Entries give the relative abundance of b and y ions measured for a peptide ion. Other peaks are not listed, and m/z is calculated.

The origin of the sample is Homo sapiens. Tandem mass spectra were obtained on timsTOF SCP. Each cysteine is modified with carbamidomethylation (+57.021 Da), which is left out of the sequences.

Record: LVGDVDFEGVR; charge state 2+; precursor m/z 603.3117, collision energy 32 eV
213.16, 18% b2;
270.18, 19% b3;
331.21, 34% y3;
385.21, 48% b4;
460.25, 33% y4;
484.28, 24% b5;
599.30, 5% b6;
607.32, 57% y5;
722.35, 86% y6;
821.42, 26% y7;
936.44, 20% y8;
993.46, 100% y9;
1031.50, 15% b10;
1092.53, 29% y10

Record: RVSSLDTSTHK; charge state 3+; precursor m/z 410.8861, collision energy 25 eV
284.17, 51% y2;
329.68, 58% b6++;
385.22, 66% y3;
430.24, 72% b4;
444.72, 58% y8++;
472.25, 28% y4;
474.24, 20% b9++;
542.77, 100% b10++;
543.32, 30% b5;
573.30, 51% y5;
658.35, 76% b6;
688.33, 38% y6

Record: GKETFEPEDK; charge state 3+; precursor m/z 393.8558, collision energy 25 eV
244.62, 35% y4++;
262.14, 71% y2;
391.18, 77% y3;
416.21, 58% b4;
488.24, 78% y4;
563.28, 41% b5;
617.28, 47% y5;
692.33, 100% b6

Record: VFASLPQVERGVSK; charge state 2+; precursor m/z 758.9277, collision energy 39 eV
247.14, 89% b2;
318.18, 54% b3;
405.21, 100% b4;
518.30, 17% b5;
546.34, 31% y5;
675.38, 56% y6;
743.41, 79% b7;
774.45, 36% y7;
902.51, 73% y8;
999.56, 95% y9;
1112.64, 49% y10;
1199.67, 18% y11

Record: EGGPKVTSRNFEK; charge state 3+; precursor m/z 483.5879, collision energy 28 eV
341.15, 64% b4;
441.23, 100% y7++;
469.24, 54% b5;
490.76, 52% y8++;
513.77, 59% b10++;
554.81, 62% y9++;
587.30, 42% b11++;
631.85, 57% y11++;
651.83, 6% b12++;
660.36, 61% y12++;
881.45, 44% y7;
980.52, 40% y8;
1108.61, 61% y9

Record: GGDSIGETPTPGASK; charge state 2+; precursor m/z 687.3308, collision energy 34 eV
230.08, 61% b3;
305.18, 25% y3;
317.11, 58% b4;
362.20, 48% y4;
430.19, 94% b5;
459.26, 100% y5;
487.21, 51% b6;
560.30, 35% y6;
616.26, 88% b7;
657.36, 86% y7;
717.30, 62% b8;
758.40, 74% y8;
814.36, 57% b9;
887.45, 34% y9;
915.41, 32% b10;
944.47, 76% y10;
1012.46, 36% b11;
1057.55, 11% y11;
1140.52, 29% b13;
1144.58, 35% y12

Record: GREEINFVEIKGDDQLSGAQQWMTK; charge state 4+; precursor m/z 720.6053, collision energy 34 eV
379.20, 13% y3;
411.20, 36% y6++;
423.71, 100% b7++;
472.22, 32% b4;
518.75, 60% y9++;
565.28, 52% y4;
585.30, 50% b5;
639.32, 43% y11++;
693.34, 45% y5;
696.83, 87% y12++;
699.34, 49% b6;
744.38, 63% b13++;
801.89, 55% b14++;
821.40, 17% y6;
846.41, 47% b7;
865.92, 38% b15++;
903.45, 51% y16++;
922.46, 52% b16++;
945.48, 40% b8;
949.46, 86% y8;
967.97, 71% y17++;
1017.50, 52% y18++;
1036.49, 33% y9;
1074.52, 46% b9;
1149.57, 33% y10;
1187.61, 46% b10;
1277.63, 29% y11

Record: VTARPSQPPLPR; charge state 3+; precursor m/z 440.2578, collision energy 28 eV
241.66, 72% y4++;
272.17, 33% y2;
290.18, 87% y5++;
385.26, 45% y3;
428.26, 32% b4;
446.26, 44% y8++;
482.31, 42% y4;
524.30, 61% b10++;
525.31, 40% b5;
559.83, 76% y10++;
579.36, 100% y5;
610.35, 85% y11++;
612.35, 39% b6;
740.40, 35% b7;
794.45, 38% y7;
891.50, 30% y8